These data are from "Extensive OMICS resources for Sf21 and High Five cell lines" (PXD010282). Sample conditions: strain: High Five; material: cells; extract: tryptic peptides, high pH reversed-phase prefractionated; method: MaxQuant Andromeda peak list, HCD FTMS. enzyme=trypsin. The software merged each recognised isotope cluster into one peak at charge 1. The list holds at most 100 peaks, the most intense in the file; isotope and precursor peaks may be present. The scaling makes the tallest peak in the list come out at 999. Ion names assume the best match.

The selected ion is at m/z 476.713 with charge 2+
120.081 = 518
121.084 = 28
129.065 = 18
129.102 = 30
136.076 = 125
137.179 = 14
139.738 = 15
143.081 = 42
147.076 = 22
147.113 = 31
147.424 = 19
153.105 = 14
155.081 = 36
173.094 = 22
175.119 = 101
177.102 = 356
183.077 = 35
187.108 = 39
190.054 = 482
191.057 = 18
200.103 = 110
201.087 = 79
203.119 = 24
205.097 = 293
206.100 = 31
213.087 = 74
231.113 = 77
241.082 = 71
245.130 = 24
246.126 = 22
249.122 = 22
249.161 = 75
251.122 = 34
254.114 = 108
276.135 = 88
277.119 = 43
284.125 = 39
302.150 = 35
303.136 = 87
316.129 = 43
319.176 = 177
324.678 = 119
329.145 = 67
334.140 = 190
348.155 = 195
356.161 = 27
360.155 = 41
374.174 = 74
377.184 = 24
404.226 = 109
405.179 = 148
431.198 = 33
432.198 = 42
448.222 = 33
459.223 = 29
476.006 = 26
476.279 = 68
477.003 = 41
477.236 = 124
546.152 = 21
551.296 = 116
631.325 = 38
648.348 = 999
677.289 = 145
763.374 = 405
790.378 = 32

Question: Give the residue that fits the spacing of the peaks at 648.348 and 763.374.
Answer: Observed 115.026, residue mass 115.027, matched to aspartate (D).

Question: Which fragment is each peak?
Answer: {"175.12": "y1 +R", "404.23": "y3 +TQ", "551.30": "y4 +F", "648.35": "y5 +P", "324.68": "y5++", "763.37": "y6 +D", "190.05": "b1 +[Acetyl]-M[Oxidation]", "631.33": "y5-NH3", "241.08": "b2-CH4SO", "213.09": "internal-DP", "231.11": "internal-FT-H2O", "245.13": "internal-PF", "249.12": "internal-FT", "360.16": "internal-DPF", "377.18": "internal-FTQ", "120.08": "imm F", "121.08": "imm F isotope", "191.06": "b1 isotope"}

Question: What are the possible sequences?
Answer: [Acetyl]-M[Oxidation]DPFTQR
ID confidence: 0.98

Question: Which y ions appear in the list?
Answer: y1, y3, y4, y5 and y6.

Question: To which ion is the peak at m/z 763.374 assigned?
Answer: Ion y6 is the peak at m/z 763.374: the last 6 residues (DPFTQR), charge 1+.

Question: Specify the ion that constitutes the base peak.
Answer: m/z 648.348 is y5: the last 5 residues (PFTQR), charge 1+.

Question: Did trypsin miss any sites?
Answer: No site was missed.